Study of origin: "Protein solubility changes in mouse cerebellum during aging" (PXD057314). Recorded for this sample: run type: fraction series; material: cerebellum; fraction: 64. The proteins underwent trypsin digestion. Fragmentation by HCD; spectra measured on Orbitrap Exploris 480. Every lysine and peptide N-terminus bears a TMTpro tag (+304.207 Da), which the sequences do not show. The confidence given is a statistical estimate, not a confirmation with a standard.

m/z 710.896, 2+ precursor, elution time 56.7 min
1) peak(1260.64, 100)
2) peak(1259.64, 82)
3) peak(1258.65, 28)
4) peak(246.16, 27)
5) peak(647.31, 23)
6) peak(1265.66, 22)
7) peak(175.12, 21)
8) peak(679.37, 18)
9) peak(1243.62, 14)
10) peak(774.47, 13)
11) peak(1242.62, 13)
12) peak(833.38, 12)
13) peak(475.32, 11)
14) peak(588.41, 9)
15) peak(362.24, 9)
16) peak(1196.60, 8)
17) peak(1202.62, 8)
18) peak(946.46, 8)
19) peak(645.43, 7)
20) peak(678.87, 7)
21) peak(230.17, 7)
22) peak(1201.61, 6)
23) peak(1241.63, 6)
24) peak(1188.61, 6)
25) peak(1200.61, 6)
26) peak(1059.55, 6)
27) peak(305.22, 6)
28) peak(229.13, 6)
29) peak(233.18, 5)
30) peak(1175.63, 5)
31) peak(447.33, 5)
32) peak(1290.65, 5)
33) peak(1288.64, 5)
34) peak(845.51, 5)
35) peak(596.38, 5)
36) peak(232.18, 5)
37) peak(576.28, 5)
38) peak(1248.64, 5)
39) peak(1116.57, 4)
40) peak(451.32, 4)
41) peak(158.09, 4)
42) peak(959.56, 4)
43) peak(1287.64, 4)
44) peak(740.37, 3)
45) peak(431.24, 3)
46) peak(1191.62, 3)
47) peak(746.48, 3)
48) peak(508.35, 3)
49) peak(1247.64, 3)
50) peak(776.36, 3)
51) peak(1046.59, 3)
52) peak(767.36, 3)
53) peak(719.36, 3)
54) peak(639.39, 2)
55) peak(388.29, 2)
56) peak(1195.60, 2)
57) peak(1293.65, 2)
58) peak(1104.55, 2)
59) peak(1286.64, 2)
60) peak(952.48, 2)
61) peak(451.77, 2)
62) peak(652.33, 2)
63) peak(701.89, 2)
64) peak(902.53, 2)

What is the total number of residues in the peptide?
Residues: 12.

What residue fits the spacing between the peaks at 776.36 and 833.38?
The match is glycine (G): gap 57.02, residue mass 57.02.

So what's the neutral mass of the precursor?
1419.777 Da = 2 × (m/z − 1.00728).

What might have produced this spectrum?
1. GLLGEAGGSEAR (confident, 99%)

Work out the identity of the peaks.
m/z 158.09: y1-NH3
m/z 175.12: y1
m/z 229.13: y2-NH3
m/z 246.16: y2
m/z 305.22: intact tag
m/z 362.24: b1
m/z 447.33: a2
m/z 475.32: b2
m/z 576.28: y6
m/z 588.41: b3
m/z 645.43: b4
m/z 647.31: y7
m/z 701.89: parent-H2O(2+)
m/z 746.48: a5
m/z 774.47: b5
m/z 776.36: y8
m/z 833.38: y9
m/z 845.51: b6
m/z 902.53: b7
m/z 946.46: y10
m/z 959.56: b8
m/z 1046.59: b9
m/z 1059.55: y11
m/z 1175.63: b10

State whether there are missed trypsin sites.
Missed sites: 0.

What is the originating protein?
NEDD4-binding protein 3 (N4bp3, Q8C7U1), residues 444 to 455.